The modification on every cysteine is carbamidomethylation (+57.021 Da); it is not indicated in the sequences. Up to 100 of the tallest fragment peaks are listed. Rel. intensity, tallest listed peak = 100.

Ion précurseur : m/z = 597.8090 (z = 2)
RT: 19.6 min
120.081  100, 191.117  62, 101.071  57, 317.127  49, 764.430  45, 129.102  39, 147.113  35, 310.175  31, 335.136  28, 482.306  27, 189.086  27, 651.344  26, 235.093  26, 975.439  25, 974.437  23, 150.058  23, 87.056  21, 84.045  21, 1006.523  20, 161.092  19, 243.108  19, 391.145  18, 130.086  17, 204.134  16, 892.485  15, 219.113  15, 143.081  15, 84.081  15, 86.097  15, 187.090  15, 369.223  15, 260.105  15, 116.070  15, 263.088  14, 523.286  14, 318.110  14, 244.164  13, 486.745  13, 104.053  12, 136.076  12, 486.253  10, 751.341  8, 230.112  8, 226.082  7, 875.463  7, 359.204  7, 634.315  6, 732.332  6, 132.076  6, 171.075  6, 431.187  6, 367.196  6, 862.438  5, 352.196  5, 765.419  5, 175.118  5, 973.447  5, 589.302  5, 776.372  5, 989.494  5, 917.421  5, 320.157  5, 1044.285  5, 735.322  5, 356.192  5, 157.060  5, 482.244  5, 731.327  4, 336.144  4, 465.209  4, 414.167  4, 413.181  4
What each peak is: 147.113 y1, 310.175 y2, 523.286 y4, 651.344 y5, 764.430 y6, 892.485 y7, 1006.523 y8, 189.086 b2, 431.187 b4, 129.102 y1-H2O, 130.086 y1-NH3, 634.315 y5-NH3, 875.463 y7-NH3, 989.494 y8-NH3, 171.075 b2-H2O, 413.181 b4-H2O, 161.092 a2, 356.192 internal-NQL, 84.045 immonium Q-NH3, 84.081 immonium K-NH3, 86.097 immonium L/I, 87.056 immonium N, 101.071 immonium Q, 136.076 immonium Y
What it could be:
  STNQLQNVYK, 0.99
Modifications: none
Formula: C51H83N15O18
Intensity explained: 40%
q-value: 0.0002
Protein: Uncharacterized protein (NEZAVI_LOCUS15653, A0A9P0HUN6)
Observed mass: 1193.603 Da
Residues the ladder does not order: S1-T2, N7-V8

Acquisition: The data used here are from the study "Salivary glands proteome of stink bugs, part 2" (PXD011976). Species sampled: Nezara viridula. Digestion enzyme: trypsin. For these measurements the instrument was Q Exactive Plus.